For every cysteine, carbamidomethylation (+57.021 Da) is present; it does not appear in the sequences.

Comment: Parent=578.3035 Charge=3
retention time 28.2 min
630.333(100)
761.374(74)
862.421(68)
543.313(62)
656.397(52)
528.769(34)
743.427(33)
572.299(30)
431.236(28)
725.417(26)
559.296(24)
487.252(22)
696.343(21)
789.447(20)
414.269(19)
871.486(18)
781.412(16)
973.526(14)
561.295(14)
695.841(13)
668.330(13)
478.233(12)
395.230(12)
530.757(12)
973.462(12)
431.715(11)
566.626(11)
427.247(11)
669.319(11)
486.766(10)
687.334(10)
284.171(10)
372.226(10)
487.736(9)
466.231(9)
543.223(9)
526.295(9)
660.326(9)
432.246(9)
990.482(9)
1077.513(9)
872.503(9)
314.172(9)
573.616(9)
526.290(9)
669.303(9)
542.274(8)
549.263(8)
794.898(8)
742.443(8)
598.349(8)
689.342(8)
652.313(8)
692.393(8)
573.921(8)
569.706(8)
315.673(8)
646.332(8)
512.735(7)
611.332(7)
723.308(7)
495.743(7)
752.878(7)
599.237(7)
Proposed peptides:
1. KTIAELSQTMAQFHK | 0.99
Mods: none
Formula: C76H125N21O23S
Calculated monoisotopic mass: 1731.8978 Da
Matched intensity: 63%
Bonds covered: 11 of 14
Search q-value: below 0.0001
Neutral mass: 1731.889 Da
Residues whose order the peaks leave open: K1-I3, H14-K15
Identified fragments: {"y2 +HK": 284.171, "y3 +F": 431.236, "y4 +Q": 559.296, "y5 +A": 630.333, "y5^2+": 315.673, "y6 +M": 761.374, "y7 +T": 862.421, "y7^2+": 431.715, "y8 +Q": 990.482, "y8^2+": 495.743, "y9 +S": 1077.513, "y11^2+ +EL": 660.326, "y12^2+ +A": 695.841, "b4": 414.269, "b5 +E": 543.313, "b6 +L": 656.397, "b7 +S": 743.427, "b8 +Q": 871.486, "b9^2+ +T": 486.766, "y4-17": 542.274, "y8-17": 973.462, "y12-17^2+": 687.334, "b5-17": 526.290, "b7-18": 725.417, "p-18^3+": 572.299, "internal IAE": 314.172, "y12^2+ iso1": 696.343}

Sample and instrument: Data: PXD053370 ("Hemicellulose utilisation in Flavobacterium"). In terms of species, the sample is from Flavobacterium sp. F52. Digestion enzyme: trypsin. These spectra were measured on Orbitrap Fusion.